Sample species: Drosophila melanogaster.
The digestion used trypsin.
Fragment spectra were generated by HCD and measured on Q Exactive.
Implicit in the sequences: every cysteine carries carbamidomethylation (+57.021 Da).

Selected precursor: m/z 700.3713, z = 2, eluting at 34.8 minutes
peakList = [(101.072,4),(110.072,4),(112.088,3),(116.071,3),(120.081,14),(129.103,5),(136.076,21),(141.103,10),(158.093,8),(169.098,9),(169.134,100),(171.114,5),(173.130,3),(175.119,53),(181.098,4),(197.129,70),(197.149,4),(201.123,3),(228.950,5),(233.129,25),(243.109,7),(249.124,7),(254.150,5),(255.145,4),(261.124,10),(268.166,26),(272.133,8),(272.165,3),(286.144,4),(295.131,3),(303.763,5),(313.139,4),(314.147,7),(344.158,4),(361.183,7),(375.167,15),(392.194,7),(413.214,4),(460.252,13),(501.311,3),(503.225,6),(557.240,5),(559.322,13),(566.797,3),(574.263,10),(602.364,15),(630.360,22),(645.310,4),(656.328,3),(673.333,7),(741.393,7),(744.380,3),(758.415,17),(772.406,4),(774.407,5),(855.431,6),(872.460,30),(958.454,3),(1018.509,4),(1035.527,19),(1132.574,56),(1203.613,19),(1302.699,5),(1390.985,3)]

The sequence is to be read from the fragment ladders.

A neutral mass of 1398.728 Da follows from the precursor at m/z 700.3713 with charge 2+.

y series, reading in from the C-terminus, initial value water plus a proton (19.018):
y1 175.119: +156.101 = R
y? 361.183: +186.064 = a gap that could be W, or A + D, or E + G
y? 460.252: +99.069 = V
y? 559.322: +99.070 = V
y? 630.360: +71.038 = A
y? 758.415: +128.055 = Q
y? 872.460: +114.045 = N
y? 1035.527: +163.067 = Y
y? 1132.574: +97.047 = P
y? 1203.613: +71.039 = A
Last y -> MH+ (whole peptide): 196.12 = a gap that could be P + V

Reading from the N-terminal end, the b series starts at a proton (1.007):
b2 197.129: +196.122 = a gap that could be P + V
b3 268.166: +71.037 = A

Combined: <196.122>APYNQAVV<186.064>R. These steps give only the mass of each gap.

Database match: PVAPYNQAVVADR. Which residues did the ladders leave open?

The gap of 196.122 is PV, calculated 196.121.
The gap of 186.064 is AD, calculated 186.064.
Calculated mass 1398.726 Da; observed 1398.728 Da.

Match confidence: 99%
Peak assignments: imm. Q (101.072) | imm. R-NH3 (112.088) | imm. Y (136.076) | int(AP-CO) (141.103) | y1-NH3 (158.093) | int(AP) (169.098) | a2 (169.134) | int(VA) (171.114) | y1 (175.119) | b2 (197.129) | int(PY-CO) (233.129) | int(NQ) (243.109) | int(PY) (261.124) | b3 (268.166) | y2-H2O (272.133) | int(NQA) (314.147) | y3-NH3 (344.158) | y3 (361.183) | int(PYN) (375.167) | int(NQAV) (413.214) | y4 (460.252) | int(PYNQ) (503.225) | y5 (559.322) | y10^2 (566.797) | int(PYNQA) (574.263) | y6 (630.360) | int(PYNQAV) (673.333) | y7-NH3 (741.393) | y7 (758.415) | y8-NH3 (855.431) | y8 (872.460) | y9-NH3 (1018.509) | y9 (1035.527) | y10 (1132.574) | y11 (1203.613)